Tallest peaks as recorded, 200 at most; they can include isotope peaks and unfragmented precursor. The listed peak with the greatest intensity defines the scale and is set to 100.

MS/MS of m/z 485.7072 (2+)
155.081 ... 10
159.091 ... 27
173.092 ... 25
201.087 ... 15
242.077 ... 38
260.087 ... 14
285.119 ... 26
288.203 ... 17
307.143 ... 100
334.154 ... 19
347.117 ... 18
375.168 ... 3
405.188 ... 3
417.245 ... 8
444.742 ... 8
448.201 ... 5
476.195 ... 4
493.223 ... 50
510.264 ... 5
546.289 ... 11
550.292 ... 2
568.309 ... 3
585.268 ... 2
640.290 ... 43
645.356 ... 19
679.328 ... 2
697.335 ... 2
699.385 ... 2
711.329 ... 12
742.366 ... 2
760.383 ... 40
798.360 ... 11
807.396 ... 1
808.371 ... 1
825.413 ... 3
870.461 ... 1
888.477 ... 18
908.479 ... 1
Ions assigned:
307.14 y2 +C(cam)K
493.22 y3 +W
640.29 y4 +F
711.33 y5 +A
798.36 y6 +S
260.09 b3 +GDS
476.20 y3-NH3
242.08 b3-H2O
334.15 int FW
347.12 int WC(cam)
405.19 int AFW
159.09 W immonium
Top candidate: GDSAFWC(cam)K (very strong, 99%)
Formula: C43H59N11O13S; Theoretical neutral mass: 969.4015 Da; Mass error: -1.7 ppm; Intensity explained: 59%; Bonds covered: 5 of 7; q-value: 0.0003; Measured neutral mass: 969.400 Da; Residues whose order the peaks leave open: G1-D2, C7-K8

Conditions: The sample was sourced from Salmo salar. Conditions of this sample: material: blood plasma. Enzyme: trypsin. MS used: Q Exactive.